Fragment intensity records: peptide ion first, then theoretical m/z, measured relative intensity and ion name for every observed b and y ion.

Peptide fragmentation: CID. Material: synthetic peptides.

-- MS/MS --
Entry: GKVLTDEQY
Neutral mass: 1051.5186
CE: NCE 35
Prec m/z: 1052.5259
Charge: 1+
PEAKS
	310.14/2 (y2+)
	398.28/9 (b4+)
	439.18/3 (y3+)
	499.32/14 (b5+)
	554.21/2 (y4+)
	614.35/44 (b6+)
	655.26/11 (y5+)
	743.39/42 (b7+)
	768.34/21 (y6+)
	867.41/12 (y7+)
	871.45/100 (b8+)
	995.50/1 (y8+)

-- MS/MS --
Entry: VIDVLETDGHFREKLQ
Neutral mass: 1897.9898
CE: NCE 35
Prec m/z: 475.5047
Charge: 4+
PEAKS
	147.08/1 (y1+)
	213.16/8 (b2+)
	225.14/1 (y5+++)
	259.15/1 (y4++)
	260.16/1 (y2+)
	274.16/1 (y6+++)
	319.85/1 (y7+++)
	328.19/3 (b3+)
	337.20/1 (y5++)
	338.85/2 (y8+++)
	377.20/1 (y9+++)
	388.26/1 (y3+)
	410.88/12 (y10+++)
	427.26/4 (b4+)
	453.89/3 (y11+++)
	461.57/3 (b12+++)
	491.59/9 (y12+++)
	504.59/1 (b13+++)
	507.78/2 (y8++)
	517.30/1 (y4+)
	524.61/4 (y13+++)
	540.27/3 (b10++)
	540.34/3 (b5+)
	547.29/1 (b14+++)
	562.95/100 (y14+++)
	565.29/12 (y9++)
	584.98/1 (b15+++)
	613.81/1 (b11++)
	615.81/11 (y10++)
	669.38/2 (b6+)
	673.40/1 (y5+)
	680.34/13 (y11++)
	736.88/13 (y12++)
	756.38/1 (b13++)
	770.43/1 (b7+)
	786.41/1 (y13++)
	820.43/1 (b14++)
	820.47/1 (y6+)
	843.93/1 (y14++)
	885.46/1 (b8+)
	900.47/1 (y15++)
	942.48/1 (b9+)
	957.53/1 (y7+)
	1014.55/1 (y8+)

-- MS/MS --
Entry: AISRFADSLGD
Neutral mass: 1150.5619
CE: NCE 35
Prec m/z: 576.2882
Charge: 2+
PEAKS
	185.13/3 (b2+)
	191.07/23 (y2+)
	272.16/3 (b3+)
	288.17/1 (b5++)
	304.15/9 (y3+)
	381.20/1 (b7++)
	391.18/14 (y4+)
	424.72/6 (b8++)
	428.26/11 (b4+)
	440.71/2 (y8++)
	481.26/35 (b9++)
	484.23/5 (y9++)
	506.21/27 (y5+)
	509.77/91 (b10++)
	646.37/44 (b6+)
	724.31/12 (y7+)
	761.39/35 (b7+)
	848.43/42 (b8+)
	880.42/3 (y8+)
	961.51/100 (b9+)
	967.45/34 (y9+)
	1018.53/8 (b10+)
	1080.53/1 (y10+)

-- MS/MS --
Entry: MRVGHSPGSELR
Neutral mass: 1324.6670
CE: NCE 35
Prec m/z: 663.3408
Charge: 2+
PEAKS
	288.15/67 (b2+)
	288.20/67 (y2+)
	329.68/1 (y6++)
	334.67/1 (b6++)
	373.20/1 (y7++)
	383.19/1 (b7++)
	387.22/2 (b3+)
	411.71/1 (b8++)
	417.25/1 (y3+)
	441.73/1 (y8++)
	444.24/2 (b4+)
	455.22/1 (b9++)
	470.24/2 (y9++)
	504.28/2 (y4+)
	519.74/13 (b10++)
	519.77/13 (y10++)
	561.30/3 (y5+)
	576.28/7 (b11++)
	581.30/9 (b5+)
	597.82/3 (y11++)
	658.35/15 (y6+)
	668.33/6 (b6+)
	745.38/14 (y7+)
	765.38/2 (b7+)
	822.40/2 (b8+)
	882.44/7 (y8+)
	909.44/2 (b9+)
	939.46/18 (y9+)
	1038.48/100 (b10+)
	1038.53/100 (y10+)
	1151.56/16 (b11+)
	1194.63/1 (y11+)

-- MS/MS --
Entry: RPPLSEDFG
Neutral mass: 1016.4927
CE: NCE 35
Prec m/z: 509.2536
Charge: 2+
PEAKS
	223.11/5 (y2+)
	254.16/2 (b2+)
	276.17/1 (b5++)
	338.13/1 (y3+)
	340.69/1 (b6++)
	351.21/1 (b3+)
	398.20/5 (b7++)
	464.30/5 (b4+)
	467.18/1 (y4+)
	471.74/100 (b8++)
	551.33/2 (b5+)
	554.21/2 (y5+)
	667.29/1 (y6+)
	680.37/5 (b6+)
	764.35/3 (y7+)
	795.40/18 (b7+)
	861.40/1 (y8+)
	942.47/1 (b8+)

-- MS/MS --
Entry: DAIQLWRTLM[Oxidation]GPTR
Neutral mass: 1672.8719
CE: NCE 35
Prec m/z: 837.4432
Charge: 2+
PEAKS
	276.17/1 (y2+)
	300.16/3 (b3+)
	373.22/2 (y3+)
	396.21/1 (y7++)
	428.21/2 (b4+)
	430.24/6 (y4+)
	442.24/1 (b7++)
	474.26/1 (y8++)
	541.30/3 (b5+)
	549.31/1 (b9++)
	567.30/2 (y9++)
	577.28/2 (y5+)
	622.83/1 (b10++)
	623.84/2 (y10++)
	651.34/1 (b11++)
	687.87/1 (y11++)
	690.36/2 (y6+)
	727.38/6 (b6+)
	744.41/2 (y12++)
	750.39/1 (b13++)
	779.93/100 (y13++)
	791.41/7 (y7+)
	883.48/5 (b7+)
	947.51/1 (y8+)
	984.53/2 (b8+)
	1097.61/7 (b9+)
	1133.59/1 (y9+)
	1244.65/8 (b10+)
	1246.67/1 (y10+)
	1301.67/2 (b11+)
	1398.72/1 (b12+)
	1499.77/2 (b13+)

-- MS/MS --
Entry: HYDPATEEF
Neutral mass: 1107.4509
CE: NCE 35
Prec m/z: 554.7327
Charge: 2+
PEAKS
	166.09/23 (y1+)
	257.11/1 (b4++)
	295.13/13 (y2+)
	301.13/3 (b2+)
	343.15/6 (b6++)
	407.67/18 (b7++)
	416.16/11 (b3+)
	424.17/22 (y3+)
	472.19/100 (b8++)
	513.21/11 (b4+)
	525.22/32 (y4+)
	584.25/18 (b5+)
	596.26/2 (y5+)
	685.29/37 (b6+)
	693.31/7 (y6+)
	808.34/4 (y7+)
	814.34/48 (b7+)
	943.38/62 (b8+)
	971.40/1 (y8+)